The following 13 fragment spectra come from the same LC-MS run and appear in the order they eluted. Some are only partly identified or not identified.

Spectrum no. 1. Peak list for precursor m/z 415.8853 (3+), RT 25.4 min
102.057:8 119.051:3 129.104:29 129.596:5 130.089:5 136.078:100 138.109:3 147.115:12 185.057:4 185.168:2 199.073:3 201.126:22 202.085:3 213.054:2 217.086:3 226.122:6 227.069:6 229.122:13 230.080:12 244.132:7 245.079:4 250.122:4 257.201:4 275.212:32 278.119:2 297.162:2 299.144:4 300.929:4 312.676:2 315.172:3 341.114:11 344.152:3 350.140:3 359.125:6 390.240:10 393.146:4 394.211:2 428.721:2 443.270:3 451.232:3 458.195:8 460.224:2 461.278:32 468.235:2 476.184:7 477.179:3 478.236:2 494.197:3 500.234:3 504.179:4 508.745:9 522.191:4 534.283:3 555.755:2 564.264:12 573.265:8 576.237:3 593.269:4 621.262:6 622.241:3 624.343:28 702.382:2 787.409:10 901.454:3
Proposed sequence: not identified

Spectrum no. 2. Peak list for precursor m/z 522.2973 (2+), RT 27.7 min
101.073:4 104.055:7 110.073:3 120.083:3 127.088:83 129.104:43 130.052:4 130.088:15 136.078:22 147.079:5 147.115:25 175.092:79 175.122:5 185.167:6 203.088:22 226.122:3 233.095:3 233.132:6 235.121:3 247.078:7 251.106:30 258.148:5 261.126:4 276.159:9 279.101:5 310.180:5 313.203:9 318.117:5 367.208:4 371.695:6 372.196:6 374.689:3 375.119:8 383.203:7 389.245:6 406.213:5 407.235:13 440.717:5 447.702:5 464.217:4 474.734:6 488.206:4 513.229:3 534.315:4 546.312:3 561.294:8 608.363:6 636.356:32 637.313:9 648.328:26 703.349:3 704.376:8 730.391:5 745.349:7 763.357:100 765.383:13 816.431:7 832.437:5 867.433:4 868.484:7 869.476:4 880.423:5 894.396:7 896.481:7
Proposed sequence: unidentified

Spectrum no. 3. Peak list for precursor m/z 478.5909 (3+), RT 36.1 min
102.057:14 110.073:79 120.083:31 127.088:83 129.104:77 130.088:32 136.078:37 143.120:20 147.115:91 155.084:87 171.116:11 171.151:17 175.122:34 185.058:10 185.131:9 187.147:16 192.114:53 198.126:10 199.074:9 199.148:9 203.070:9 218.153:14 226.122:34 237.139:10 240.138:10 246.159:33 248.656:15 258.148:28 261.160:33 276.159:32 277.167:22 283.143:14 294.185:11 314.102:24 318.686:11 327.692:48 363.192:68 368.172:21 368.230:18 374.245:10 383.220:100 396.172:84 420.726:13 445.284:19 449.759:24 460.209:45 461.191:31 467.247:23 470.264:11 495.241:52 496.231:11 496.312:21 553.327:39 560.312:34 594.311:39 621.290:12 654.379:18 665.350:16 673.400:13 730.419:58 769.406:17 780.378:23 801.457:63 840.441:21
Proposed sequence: EGVVIGGASLWMSK
Confidence: outside chance
Could also be: none close
Peaks accounted for:
a1: 102.057
y1-NH3: 130.088
y1: 147.115
a3: 258.148
b8-H2O: 665.350

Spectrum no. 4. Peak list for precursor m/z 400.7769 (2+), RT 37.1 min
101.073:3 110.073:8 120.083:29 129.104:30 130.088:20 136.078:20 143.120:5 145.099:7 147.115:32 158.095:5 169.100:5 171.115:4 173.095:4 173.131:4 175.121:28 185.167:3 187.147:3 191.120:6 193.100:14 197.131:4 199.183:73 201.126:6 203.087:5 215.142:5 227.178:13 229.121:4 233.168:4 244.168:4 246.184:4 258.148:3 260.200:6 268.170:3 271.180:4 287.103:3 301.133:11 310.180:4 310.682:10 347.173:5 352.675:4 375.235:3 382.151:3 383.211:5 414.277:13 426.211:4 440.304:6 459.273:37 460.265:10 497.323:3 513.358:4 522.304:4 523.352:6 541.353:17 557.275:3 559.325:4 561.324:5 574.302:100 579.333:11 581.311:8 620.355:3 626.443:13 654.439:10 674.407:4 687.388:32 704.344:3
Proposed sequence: none found

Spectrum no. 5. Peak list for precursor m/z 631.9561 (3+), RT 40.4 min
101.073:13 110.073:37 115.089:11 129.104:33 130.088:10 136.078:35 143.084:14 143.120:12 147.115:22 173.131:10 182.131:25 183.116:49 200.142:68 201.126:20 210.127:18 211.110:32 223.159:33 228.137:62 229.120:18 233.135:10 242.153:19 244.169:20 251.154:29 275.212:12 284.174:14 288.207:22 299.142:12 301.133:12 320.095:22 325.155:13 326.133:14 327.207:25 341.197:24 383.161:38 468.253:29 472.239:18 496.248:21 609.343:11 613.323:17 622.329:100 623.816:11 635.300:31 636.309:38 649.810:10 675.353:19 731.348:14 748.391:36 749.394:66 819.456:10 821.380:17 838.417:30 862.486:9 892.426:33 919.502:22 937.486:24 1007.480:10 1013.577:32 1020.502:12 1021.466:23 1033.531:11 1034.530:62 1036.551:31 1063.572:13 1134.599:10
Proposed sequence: GDM(ox)IYYQDEEIMDKK
Confidence: probable
Could also be: none close
Peaks accounted for:
imm(Q): 101.073
y1-H2O: 129.104
y1-NH3: 130.088
imm(Y): 136.078
y1: 147.115
y2: 275.212
b3: 320.095
y10++: 649.810
y11++: 731.348
y8: 1007.480
Looks chimeric with: QVDGIIYMGHK/2 at m/z 630.83, with b2 228.137, y2 284.174, y3 341.197, y4 472.239, y6 748.391, y9 1033.531

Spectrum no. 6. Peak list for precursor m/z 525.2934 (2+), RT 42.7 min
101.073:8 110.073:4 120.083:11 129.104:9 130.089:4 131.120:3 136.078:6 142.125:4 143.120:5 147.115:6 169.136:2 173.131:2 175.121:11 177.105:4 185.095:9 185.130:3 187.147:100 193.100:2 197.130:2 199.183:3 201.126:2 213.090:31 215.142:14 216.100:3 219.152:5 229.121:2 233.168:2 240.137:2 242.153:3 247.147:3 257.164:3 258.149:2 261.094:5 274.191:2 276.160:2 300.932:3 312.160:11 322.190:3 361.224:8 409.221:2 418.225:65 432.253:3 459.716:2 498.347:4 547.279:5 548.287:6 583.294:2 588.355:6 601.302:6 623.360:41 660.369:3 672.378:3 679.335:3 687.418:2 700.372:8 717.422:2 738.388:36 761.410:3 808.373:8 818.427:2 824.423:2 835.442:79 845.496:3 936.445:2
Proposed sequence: TIPDVYSVR
Confidence: probable
Could also be: none close
Peaks accounted for:
imm(Y): 136.078
y1: 175.121
internal PD-CO: 185.095
a2: 187.147
b2-H2O: 197.130
internal PD: 213.090
b2: 215.142
y2-NH3: 257.164
y2: 274.191
internal PDV: 312.160
y3: 361.224
y7-H2O++: 409.221
y7++: 418.225
y5: 623.360
y6: 738.388
y7: 835.442

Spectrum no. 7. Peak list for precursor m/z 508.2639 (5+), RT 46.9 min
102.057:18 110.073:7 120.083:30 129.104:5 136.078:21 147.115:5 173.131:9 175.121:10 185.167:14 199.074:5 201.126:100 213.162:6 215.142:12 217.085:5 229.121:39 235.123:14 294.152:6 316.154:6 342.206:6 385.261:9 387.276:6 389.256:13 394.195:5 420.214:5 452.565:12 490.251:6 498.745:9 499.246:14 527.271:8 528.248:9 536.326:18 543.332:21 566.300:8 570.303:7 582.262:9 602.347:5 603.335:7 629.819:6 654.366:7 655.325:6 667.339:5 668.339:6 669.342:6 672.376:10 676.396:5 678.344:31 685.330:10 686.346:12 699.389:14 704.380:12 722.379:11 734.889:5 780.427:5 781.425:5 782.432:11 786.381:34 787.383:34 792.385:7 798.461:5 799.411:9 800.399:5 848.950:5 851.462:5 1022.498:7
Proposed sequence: QAVDNAEIVELPHVMVHDEVHR
Confidence: probable
Could also be: none close
Peaks accounted for:
imm(E): 102.057
imm(H): 110.073
y1: 175.121
y10+++: 420.214
y11+++: 452.565
b5: 528.248
y14+++: 566.300
b6-NH3: 582.262
y10++: 629.819
y5: 655.325
y11-H2O++: 669.342
y11++: 678.344
y12++: 734.889
y6: 792.385
y13++: 799.411
y14++: 848.950
y8: 1022.498
Looks chimeric with: ESVYFTIR/2 at m/z 507.77, with b2 217.085, b3 316.154, y3 389.256, y4 536.326, y5 699.389, y6 798.461

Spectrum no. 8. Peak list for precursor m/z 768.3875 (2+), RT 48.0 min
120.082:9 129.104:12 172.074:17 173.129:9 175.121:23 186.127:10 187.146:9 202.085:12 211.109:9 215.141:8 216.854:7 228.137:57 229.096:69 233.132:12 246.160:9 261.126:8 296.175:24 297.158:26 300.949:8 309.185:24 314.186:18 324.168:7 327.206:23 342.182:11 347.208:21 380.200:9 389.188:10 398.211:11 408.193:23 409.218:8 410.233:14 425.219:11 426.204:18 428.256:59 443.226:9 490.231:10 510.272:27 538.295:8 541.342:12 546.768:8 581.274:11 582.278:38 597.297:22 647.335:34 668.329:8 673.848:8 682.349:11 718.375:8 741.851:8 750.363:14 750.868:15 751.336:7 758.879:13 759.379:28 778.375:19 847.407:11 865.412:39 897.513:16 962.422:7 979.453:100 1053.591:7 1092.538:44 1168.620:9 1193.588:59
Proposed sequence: none found

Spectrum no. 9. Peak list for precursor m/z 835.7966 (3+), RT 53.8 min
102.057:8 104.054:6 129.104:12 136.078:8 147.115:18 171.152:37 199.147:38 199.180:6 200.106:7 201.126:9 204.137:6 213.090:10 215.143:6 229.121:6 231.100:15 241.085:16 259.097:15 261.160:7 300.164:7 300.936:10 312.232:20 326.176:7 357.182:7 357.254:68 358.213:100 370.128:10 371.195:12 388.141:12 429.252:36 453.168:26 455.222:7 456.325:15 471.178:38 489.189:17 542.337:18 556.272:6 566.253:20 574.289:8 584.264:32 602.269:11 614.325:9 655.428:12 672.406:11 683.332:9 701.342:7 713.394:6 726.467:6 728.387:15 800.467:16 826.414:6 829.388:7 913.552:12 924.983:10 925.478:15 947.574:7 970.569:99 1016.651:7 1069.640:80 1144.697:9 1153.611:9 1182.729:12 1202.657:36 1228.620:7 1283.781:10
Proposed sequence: not identified

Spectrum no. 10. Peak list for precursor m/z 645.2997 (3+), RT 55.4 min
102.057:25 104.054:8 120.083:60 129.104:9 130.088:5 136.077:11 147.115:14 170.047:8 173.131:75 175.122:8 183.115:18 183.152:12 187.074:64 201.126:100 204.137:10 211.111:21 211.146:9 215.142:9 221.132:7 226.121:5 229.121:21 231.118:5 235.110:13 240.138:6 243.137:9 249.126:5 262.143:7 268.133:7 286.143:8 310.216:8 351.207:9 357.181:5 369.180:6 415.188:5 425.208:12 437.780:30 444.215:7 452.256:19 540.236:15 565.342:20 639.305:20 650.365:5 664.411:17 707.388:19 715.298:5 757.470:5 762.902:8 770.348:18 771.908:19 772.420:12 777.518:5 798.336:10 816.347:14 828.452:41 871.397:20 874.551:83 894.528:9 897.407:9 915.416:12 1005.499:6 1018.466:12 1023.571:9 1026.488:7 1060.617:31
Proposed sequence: unassigned

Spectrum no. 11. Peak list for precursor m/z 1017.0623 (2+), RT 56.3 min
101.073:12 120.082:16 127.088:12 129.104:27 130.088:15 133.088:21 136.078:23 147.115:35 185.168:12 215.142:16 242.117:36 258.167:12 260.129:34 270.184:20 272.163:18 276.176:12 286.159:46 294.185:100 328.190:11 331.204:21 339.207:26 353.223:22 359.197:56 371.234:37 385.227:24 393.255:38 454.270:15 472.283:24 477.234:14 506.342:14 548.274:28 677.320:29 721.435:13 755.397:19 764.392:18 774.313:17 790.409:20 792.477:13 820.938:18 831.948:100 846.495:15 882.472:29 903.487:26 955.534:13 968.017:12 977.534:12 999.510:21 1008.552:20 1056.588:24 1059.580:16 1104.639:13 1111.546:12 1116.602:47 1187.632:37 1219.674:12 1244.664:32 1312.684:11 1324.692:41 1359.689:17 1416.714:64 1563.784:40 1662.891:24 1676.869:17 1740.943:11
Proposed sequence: VGITPLQHMTYASQLVFK
Confidence: secure
Could also be: none close
Peaks accounted for:
imm(Q): 101.073
imm(F): 120.082
a2: 129.104
y1-NH3: 130.088
imm(Y): 136.078
y1: 147.115
internal IT: 215.142
b3: 270.184
internal GIT: 272.163
y2-H2O: 276.176
y2: 294.185
internal PLQ: 339.207
b4-H2O: 353.223
b4: 371.234
y3: 393.255
y4: 506.342
y6: 721.435
b14-H2O++: 755.397
b14++: 764.392
y7: 792.477
b15++: 820.938
y14++: 831.948
b8: 846.495
y15++: 882.472
y8: 955.534
b9: 977.534
precursor-NH3++: 1008.552
y9: 1056.588
y10: 1187.632
b12: 1312.684
y11: 1324.692
y14: 1662.891

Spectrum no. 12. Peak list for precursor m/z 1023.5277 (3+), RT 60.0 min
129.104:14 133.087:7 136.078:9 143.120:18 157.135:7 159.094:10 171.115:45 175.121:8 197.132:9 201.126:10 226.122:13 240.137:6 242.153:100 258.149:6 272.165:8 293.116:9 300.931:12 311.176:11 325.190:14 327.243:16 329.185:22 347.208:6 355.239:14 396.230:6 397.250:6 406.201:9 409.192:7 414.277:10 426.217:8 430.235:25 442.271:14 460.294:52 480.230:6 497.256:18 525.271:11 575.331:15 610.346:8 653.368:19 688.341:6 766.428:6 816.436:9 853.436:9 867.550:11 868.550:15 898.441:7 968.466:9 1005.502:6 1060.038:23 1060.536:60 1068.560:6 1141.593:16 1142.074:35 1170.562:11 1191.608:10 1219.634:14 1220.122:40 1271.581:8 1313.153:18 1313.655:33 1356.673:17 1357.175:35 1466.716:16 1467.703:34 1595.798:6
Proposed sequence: no peptide assigned

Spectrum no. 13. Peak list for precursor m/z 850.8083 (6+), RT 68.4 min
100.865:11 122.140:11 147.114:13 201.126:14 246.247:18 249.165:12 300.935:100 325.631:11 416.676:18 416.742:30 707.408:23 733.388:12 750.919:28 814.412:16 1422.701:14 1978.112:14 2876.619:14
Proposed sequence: unassigned

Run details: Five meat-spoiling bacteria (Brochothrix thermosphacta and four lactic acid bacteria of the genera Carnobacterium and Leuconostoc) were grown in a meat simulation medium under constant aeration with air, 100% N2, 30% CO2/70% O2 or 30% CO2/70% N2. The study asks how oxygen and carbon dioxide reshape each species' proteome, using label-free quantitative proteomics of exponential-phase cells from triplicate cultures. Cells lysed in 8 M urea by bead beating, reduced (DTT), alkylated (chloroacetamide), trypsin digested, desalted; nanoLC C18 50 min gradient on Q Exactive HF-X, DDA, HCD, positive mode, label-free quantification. Sample conditions: material: bacterial cells; medium: meat simulation medium; time: exponential growth phase. For digestion, trypsin was used. For these measurements the instrument was Q Exactive HF-X and fragmentation was done by HCD.